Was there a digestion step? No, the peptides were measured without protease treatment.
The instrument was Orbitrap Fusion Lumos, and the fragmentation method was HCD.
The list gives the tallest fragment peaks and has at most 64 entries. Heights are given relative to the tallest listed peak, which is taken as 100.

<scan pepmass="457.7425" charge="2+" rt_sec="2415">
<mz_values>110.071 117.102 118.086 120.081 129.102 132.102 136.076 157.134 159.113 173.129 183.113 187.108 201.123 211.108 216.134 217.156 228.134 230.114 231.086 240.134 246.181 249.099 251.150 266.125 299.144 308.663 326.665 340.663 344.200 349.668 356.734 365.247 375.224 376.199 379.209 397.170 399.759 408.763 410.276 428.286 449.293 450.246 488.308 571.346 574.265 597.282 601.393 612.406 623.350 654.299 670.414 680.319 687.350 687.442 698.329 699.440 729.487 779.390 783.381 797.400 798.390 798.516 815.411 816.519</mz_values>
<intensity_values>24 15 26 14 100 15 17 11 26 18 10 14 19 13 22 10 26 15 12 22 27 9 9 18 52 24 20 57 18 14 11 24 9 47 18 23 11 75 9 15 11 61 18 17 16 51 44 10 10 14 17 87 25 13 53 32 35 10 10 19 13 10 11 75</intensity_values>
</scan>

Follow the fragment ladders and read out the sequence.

Precursor (2+) at m/z 457.7425: neutral mass 913.470 Da.

Series: b; read from: N-terminus; start: a proton (1.007):
b2 266.125: +265.118 = maybe H + Q; order not shown
b3 379.209: +113.084 = L/I
b4 450.246: +71.037 = A
b5 597.282: +147.036 = M(+15.99)
b6 698.329: +101.047 = T
b7 797.400: +99.071 = V
Last b ion to MH+ minus water: 99.07 = V

What the steps support is (265.118 Da)LAM[+15.9949]TVV; they leave the rest open. Each L may be isoleucine.

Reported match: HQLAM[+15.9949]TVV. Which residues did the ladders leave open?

265.118: HQ, 265.117 by calculation
Total: 913.469 Da calculated, 913.470 Da from the precursor.

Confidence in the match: 99%
Interpreted peaks:
680.319: b6-18
450.246: b4
340.663: b6-18(2+)
698.329: b6
299.144: b5(2+)
597.282: b5
118.086: y1
110.071: Imm-H
797.400: b7
379.209: b3
266.125: b2
349.668: b6(2+)
217.156: y2
779.390: b7-18
249.099: b2-17